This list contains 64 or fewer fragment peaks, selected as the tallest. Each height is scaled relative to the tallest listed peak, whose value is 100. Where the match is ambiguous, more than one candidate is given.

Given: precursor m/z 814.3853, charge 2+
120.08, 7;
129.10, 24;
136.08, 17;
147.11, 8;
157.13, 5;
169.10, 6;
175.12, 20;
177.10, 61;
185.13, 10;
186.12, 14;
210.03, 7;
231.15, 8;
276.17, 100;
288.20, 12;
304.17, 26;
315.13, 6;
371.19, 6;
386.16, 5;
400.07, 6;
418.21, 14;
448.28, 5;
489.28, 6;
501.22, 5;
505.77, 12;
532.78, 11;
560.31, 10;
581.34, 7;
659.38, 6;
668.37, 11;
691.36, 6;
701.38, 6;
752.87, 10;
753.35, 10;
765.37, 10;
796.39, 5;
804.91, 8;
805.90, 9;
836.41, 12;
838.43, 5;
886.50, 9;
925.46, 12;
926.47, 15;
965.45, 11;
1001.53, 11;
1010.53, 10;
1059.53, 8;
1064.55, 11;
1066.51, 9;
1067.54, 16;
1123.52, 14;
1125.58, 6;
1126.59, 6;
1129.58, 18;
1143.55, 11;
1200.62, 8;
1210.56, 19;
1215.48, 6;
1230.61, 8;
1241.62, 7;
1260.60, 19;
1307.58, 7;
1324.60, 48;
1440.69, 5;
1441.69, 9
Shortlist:
  [Carbamidomethyl]-FVNSGTEAC[Carbamidomethyl]M[Oxidation]AVLR - 0.70
Precursor neutral mass: 1626.756 Da
Fragment matches: y1 at 175.12; y2 at 288.20; y6 at 765.37; y7 at 836.41; y8 at 965.45; y9 at 1066.51; y10 at 1123.52; y11 at 1210.56; y12 at 1324.60; b2 at 304.17; b3 at 418.21; y6-CH4SO at 701.38; y10-CH4SO at 1059.53; y12-CH4SO at 1260.60; y12-NH3 at 1307.58; a1 at 177.10; a2 at 276.17; immonium F at 120.08

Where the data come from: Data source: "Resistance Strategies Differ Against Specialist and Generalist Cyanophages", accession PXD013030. Recorded for this sample: organism: Synechococcus; treatment: cyanophage infection. For digestion, trypsin was used. These are HCD spectra acquired on Q Exactive.